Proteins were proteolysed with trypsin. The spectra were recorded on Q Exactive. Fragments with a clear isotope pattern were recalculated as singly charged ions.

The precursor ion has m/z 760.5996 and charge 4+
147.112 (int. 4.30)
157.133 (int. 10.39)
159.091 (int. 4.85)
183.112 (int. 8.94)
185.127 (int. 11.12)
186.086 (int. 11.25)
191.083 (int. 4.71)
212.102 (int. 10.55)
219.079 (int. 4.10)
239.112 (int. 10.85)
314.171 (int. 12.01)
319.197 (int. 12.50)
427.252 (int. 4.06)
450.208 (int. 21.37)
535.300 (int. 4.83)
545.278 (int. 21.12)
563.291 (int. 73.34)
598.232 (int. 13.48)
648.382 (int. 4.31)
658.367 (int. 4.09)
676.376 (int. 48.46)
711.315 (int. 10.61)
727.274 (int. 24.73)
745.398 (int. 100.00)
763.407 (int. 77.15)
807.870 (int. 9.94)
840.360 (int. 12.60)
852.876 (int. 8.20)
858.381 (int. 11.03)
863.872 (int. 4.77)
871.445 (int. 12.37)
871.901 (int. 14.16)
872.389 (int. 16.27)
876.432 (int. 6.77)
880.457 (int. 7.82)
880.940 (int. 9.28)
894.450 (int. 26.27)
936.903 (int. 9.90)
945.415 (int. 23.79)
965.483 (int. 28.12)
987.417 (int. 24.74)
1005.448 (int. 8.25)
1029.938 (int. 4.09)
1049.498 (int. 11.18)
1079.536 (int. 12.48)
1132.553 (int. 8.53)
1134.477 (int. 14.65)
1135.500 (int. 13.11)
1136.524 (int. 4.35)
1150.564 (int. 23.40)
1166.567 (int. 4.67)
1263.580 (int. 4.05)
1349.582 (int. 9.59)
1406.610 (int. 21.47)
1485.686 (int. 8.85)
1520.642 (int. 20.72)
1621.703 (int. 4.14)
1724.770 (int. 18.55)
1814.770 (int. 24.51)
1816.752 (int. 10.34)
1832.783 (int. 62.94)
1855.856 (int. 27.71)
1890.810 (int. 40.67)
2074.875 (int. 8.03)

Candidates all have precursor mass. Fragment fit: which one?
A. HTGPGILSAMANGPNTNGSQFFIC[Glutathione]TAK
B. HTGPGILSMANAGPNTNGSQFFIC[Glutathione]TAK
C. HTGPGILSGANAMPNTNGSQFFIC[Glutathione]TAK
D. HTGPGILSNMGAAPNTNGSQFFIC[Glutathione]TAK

B. Count the b and y ions that match: 20 for A, 22 for B, 16 for C and 16 for D.

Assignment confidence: 90%
Peak assignments: 147.112 y1, 319.197 y3, 727.274 y4, 840.360 y5, 987.417 y6, 1134.477 y7, 1349.582 y9, 1406.610 y10, 1520.642 y11, 1621.703 y12, 1832.783 y14, 945.415 y15(2+), 2074.875 y17, 239.112 b2, 450.208 b5, 563.291 b6, 676.376 b7, 763.407 b8, 894.450 b9, 965.483 b10, 1079.536 b11, 1150.564 b12, 1814.770 y14-18, 936.903 y15-17(2+), 545.278 b6-18, 658.367 b7-18, 745.398 b8-18, 876.432 b9-18, 1132.553 b12-18, 535.300 a6, 648.382 a7, 186.086 int. AN, 191.083 int. SM-28, 212.102 int. PN, 219.079 int. SM